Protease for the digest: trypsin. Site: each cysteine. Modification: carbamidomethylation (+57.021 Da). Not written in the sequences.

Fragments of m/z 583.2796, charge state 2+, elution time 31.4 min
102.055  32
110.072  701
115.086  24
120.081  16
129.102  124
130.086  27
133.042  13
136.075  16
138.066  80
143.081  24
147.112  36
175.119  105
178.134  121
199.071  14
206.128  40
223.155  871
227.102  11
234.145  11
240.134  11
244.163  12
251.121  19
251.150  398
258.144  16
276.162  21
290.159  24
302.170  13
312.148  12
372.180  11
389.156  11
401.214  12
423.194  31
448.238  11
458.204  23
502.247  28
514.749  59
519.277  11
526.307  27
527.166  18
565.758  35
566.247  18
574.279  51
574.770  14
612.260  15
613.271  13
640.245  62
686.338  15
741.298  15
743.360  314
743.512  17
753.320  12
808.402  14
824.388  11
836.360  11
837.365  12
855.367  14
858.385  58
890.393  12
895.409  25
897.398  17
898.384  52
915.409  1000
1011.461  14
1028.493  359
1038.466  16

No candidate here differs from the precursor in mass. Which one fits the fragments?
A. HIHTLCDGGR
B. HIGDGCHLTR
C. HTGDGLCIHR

Answer: B (HIGDGCHLTR). Number of matched b and y ions: 6 for A, 16 for B and 4 for C.

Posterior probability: 99%
Fragment annotation:
- imm H, 110.072
- imm C(cam), 133.042
- y1, 175.119
- a2, 223.155
- b2, 251.150
- y2, 276.162
- b3-H2O, 290.159
- y6++, 372.180
- b7++, 389.156
- b4, 423.194
- y8++, 458.204
- y9++, 514.749
- y4, 526.307
- precursor-H2O++, 574.279
- precursor-NH3++, 574.770
- b6, 640.245
- y5, 686.338
- y6, 743.360
- y7, 858.385
- b8, 890.393
- y8-H2O, 897.398
- y8-NH3, 898.384
- y8, 915.409
- y9-NH3, 1011.461
- y9, 1028.493